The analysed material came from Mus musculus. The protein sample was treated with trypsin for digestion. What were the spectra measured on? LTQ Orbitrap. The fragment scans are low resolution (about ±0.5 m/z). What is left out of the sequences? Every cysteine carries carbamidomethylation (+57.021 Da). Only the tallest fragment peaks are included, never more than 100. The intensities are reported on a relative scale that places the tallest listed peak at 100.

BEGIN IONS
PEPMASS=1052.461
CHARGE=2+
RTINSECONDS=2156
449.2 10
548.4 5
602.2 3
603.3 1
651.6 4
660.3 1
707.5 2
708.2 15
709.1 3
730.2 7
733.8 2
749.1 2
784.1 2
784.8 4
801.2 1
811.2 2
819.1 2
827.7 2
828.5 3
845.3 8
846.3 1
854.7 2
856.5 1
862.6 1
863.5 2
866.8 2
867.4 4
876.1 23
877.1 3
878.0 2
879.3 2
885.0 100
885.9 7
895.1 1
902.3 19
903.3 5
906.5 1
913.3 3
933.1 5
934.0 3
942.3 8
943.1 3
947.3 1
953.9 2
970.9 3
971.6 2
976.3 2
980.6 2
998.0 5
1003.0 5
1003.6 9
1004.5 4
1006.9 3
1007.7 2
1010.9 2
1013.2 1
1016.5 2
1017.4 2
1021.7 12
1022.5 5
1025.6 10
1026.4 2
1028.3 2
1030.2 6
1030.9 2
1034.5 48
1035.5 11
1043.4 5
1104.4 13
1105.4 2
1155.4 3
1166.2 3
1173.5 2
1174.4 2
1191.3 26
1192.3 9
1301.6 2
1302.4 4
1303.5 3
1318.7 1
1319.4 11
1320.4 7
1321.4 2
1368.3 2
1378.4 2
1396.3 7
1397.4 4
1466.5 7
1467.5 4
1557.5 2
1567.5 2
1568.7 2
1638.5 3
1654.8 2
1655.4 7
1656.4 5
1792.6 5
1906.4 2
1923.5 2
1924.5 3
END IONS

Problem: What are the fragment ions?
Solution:
  449.2 y3 +HMR(+6)
  708.2 y5 +CV
  845.3 y6 +H
  902.3 y7 +G
  1003.6 y8 +T
  1104.4 y9 +T
  1191.3 y10 +S
  1319.4 y11 +Q
  1466.5 y12 +F
  1654.8 y14 +ST
  827.7 y14(2+)
  885.0 y16(2+) +GG
  942.3 y17(2+) +D
  970.9 y18(2+) +G
  913.3 b9
  1396.3 b14
  1655.4 b16 +CV
  1792.6 b17 +H
  1302.4 y11-NH3
  876.1 y16-H2O(2+)
  1638.5 b16-NH3
  1043.4 prec-H2O(2+)
  709.1 y5 13C
  846.3 y6 13C
  903.3 y7 13C
  1004.5 y8 13C
  1105.4 y9 13C
  1192.3 y10 13C
  1303.5 y11-NH3 13C
  1320.4 y11 13C
  1397.4 b14 13C
  1467.5 y12 13C
  1656.4 b16 13C

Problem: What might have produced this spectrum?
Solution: YGDGGSTFQSTTGHCVHMR(+6)
Estimated confidence: 99%
Alternative assignments: -

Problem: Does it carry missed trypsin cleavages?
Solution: Missed cleavages: none.

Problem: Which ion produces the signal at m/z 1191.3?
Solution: Ion y10 is the peak at m/z 1191.3: the last 10 residues (STTGHCVHMR), charge 1+.

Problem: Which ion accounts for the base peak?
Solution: The ion observed at m/z 885.0 is y16(2+). It represents the last 16 residues (GGSTFQSTTGHCVHMR), charge 2+.

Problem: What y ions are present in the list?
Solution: y3, y5, y6, y7, y8, y9, y10, y11, y12, y14, y16, y17 and y18.